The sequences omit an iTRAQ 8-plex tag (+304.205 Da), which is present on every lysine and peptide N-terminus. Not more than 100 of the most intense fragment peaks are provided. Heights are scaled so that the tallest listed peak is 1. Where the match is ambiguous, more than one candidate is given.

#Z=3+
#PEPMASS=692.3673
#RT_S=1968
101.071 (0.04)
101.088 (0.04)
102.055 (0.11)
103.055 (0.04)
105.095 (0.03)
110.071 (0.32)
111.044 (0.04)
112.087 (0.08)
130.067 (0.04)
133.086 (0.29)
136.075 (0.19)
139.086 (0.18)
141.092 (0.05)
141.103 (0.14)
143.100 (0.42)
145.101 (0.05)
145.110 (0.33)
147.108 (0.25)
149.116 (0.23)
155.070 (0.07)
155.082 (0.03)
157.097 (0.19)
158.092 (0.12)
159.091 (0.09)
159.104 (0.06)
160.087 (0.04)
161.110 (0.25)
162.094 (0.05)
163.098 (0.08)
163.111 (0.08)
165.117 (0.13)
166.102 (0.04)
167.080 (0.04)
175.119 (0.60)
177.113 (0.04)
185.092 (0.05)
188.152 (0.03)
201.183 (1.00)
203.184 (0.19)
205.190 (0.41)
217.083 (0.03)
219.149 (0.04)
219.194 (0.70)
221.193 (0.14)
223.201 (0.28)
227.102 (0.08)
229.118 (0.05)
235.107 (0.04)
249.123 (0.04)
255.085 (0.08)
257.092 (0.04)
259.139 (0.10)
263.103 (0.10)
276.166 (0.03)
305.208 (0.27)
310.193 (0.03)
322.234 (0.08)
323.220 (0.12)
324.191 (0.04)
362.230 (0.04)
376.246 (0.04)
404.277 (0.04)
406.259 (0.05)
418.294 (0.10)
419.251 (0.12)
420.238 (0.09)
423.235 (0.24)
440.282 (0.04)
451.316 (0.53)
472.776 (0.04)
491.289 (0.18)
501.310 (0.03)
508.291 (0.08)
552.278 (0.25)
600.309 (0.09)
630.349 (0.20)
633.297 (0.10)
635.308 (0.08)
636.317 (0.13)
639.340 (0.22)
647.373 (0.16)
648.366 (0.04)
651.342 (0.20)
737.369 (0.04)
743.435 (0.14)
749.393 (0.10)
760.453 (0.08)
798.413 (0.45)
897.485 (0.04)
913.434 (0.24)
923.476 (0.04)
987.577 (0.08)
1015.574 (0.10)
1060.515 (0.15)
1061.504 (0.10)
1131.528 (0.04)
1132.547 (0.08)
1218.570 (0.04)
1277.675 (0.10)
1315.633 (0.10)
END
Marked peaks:
102.055 → Imm-E
112.087 → Imm-R-NH3
158.092 → y1-NH3
175.119 → y1
259.139 → y2-NH3
276.166 → y2
305.208 → tag ion
324.191 → b3 2+
362.230 → b1
423.235 → y3
472.776 → b6 2+
501.310 → b2-NH3
508.291 → b7 2+
552.278 → y4
630.349 → b3-NH3
639.340 → b9 2+
647.373 → b3
651.342 → y5
743.435 → b4-NH3
760.453 → b4
798.413 → y6
913.434 → y7
1015.574 → b7
1060.515 → y8
1131.528 → y9
1218.570 → y10
1277.675 → b9
1315.633 → y11
Best candidate: GRELPSAFDFVEFTR 99%
Modified residues: only the fixed ones
Monoisotopic mass: 2074.0790 Da
Cleavages seen: 13 of 14
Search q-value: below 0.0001
Taxon: Acanthochromis polyacanthus

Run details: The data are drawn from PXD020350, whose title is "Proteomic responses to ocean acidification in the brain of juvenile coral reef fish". Species: Acanthochromis polyacanthus. Enzyme: trypsin. Acquisition instrument: Q Exactive HF.